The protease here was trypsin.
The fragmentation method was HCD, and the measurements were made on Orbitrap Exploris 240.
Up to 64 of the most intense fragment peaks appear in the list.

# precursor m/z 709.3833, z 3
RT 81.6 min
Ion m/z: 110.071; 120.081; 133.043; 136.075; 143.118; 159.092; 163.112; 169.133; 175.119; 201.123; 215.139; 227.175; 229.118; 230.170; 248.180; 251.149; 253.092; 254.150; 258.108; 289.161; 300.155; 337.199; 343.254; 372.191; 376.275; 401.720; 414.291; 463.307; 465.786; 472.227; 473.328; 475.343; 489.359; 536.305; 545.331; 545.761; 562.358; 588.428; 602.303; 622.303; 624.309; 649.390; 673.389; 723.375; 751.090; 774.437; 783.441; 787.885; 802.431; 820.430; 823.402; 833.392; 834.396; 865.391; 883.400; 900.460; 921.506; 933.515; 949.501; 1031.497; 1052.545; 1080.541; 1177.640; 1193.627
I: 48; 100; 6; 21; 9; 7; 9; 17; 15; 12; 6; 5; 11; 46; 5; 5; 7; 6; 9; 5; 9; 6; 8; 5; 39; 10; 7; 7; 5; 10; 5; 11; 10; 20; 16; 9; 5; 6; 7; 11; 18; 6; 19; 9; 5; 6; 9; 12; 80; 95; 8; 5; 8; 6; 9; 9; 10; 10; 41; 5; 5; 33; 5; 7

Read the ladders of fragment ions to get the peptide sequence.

In neutral form, the 3+ precursor at m/z 709.3833 has a mass of 2125.128 Da.

y series (read from the C-terminus; start 19.018, water plus a proton):
y1 175.119: +156.101 = R
y? 624.309: +449.190 = residues left unassigned
y? 723.375: +99.066 = V
y? 820.430: +97.055 = P
y? 933.515: +113.085 = L/I
y? 1177.640: +244.125 = possibly F + P, or L/I + M
The gap from the last y ion to the whole peptide (MH+) is 948.50, which corresponds to residues left unassigned

b ladder, starting at 1.007 for a proton, read from the N-terminus:
b1 343.254: +342.247 = L/I with the terminal +229.16
b2 414.291: +71.037 = A
b3 545.331: +131.040 = M
b4 673.389: +128.058 = Q
b5 802.431: +129.042 = E
b6 949.501: +147.070 = F
b7 1080.541: +131.040 = M
b8 1193.627: +113.086 = L/I

What the steps support is [TMT6plex]-LAMQEFMLLPV<449.190>R; they leave the rest open. L is written for L/I.

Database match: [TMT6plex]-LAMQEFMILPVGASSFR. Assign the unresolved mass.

Gap 449.190 -> GASSF (449.191)
Total: 2125.127 Da calculated, 2125.128 Da from the precursor.

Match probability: 99%
Ions assigned: immonium F (120.08) | y(1) (175.12) | IL internal (227.18) | tag ion (230.17) | PVG internal (254.15) | QE internal (258.11) | b(1) (343.25) | b(2) (414.29) | b(3) (545.33) | y(6) (624.31) | b(4) (673.39) | y(7) (723.38) | a(5) (774.44) | b(5) (802.43) | y(8) (820.43) | a(6) (921.51) | y(9) (933.52) | b(6) (949.50) | a(7) (1052.55) | b(7) (1080.54) | y(11) (1177.64) | b(8) (1193.63)